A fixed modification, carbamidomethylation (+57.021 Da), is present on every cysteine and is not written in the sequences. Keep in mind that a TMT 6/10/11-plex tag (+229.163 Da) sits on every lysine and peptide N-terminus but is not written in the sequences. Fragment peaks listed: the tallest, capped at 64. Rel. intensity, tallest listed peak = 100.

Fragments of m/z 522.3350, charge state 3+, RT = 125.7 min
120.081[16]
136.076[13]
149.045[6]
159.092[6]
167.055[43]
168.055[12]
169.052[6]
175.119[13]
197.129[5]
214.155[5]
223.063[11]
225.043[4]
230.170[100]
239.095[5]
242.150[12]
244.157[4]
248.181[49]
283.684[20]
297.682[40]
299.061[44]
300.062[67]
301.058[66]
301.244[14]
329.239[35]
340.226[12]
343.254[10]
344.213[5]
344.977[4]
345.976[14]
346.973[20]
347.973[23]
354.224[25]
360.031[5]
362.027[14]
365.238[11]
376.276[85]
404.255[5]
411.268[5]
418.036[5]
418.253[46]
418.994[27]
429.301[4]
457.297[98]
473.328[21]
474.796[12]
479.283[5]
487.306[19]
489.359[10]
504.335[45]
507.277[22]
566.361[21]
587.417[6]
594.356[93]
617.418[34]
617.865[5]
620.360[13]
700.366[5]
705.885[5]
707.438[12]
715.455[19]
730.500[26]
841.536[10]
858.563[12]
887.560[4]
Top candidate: VQHIQLLQK
Posterior probability: 99%
Calculated mass: 1563.9866 Da | Error: -2.2 ppm | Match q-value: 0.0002 | From protein: Fibrinogen alpha chain (FGA, P02671) | Organism: Homo sapiens | Residues whose order the peaks leave open: none
Matched peaks: 376.28 y1, 504.34 y2, 617.42 y3, 730.50 y4, 858.56 y5, 329.24 b1, 457.30 b2, 594.36 b3, 297.68 b3++, 707.44 b4, 354.22 b4++, 418.25 b5++, 474.80 b6++, 487.31 y2-NH3, 244.16 y2-NH3++, 841.54 y5-NH3, 301.24 a1, 429.30 a2, 566.36 a3, 214.16 internal IQ-CO, 242.15 internal IQ, 230.17 tag ion

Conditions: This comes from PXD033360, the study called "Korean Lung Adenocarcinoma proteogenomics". The sample was obtained from Homo sapiens. The sample: material: lung tissue; clinical group: never-smoker lung adenocarcinoma without EGFR or ALK alteration; extract: tryptic peptides, high-pH reversed-phase fraction, global proteome; fraction: 9. Digested with trypsin. Mass spectrometer: Q Exactive. Fragmentation method: HCD.